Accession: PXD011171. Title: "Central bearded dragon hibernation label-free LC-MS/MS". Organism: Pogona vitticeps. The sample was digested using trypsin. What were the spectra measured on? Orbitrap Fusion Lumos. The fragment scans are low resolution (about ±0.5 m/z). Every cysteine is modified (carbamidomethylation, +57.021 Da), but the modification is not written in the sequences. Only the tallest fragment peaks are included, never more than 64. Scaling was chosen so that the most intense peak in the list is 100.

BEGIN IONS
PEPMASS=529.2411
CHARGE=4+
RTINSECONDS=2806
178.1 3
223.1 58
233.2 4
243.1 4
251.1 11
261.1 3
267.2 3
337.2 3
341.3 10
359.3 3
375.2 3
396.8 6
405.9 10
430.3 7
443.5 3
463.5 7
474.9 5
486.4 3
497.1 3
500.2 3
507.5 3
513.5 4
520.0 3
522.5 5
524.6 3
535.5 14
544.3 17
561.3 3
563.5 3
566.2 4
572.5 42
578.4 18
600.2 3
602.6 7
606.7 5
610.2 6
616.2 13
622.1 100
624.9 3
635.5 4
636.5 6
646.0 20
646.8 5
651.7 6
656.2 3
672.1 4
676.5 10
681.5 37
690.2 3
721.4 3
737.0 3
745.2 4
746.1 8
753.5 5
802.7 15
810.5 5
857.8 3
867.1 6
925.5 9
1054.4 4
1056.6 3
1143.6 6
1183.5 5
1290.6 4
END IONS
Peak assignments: 359.3 y(3) | 430.3 y(4) | 544.3 y(5) | 810.5 y(7) | 405.9 y(7)++ | 925.5 y(8) | 1056.6 y(9) | 1143.6 y(10) | 572.5 y(10)++ | 1290.6 y(11) | 646.0 y(11)++ | 802.7 y(14)++ | 535.5 y(14)+++ | 867.1 y(15)++ | 578.4 y(15)+++ | 622.1 y(16)+++ | 676.5 y(17)+++ | 251.1 b(2) | 753.5 b(6) | 486.4 b(8)++ | 233.2 b(2)-H2O | 223.1 a(2) | 341.3 y(3)-H2O or y(6)++ | 681.5 y(6) or y(12)++
Likeliest peptide: SYMENKAFSMDEHNAALR [high, 99%]
Mods: none
Formula: C89H136N26O30S2
Calculated monoisotopic mass: 2112.9357 Da
Share of listed intensity explained: 71%
Backbone bonds with an ion: 13 of 17
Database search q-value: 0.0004
Protein: G-protein coupled receptor family C group 5 member B isoform X1 (GPRC5B, A0ABM5EZ47)
Protein positions: 383-400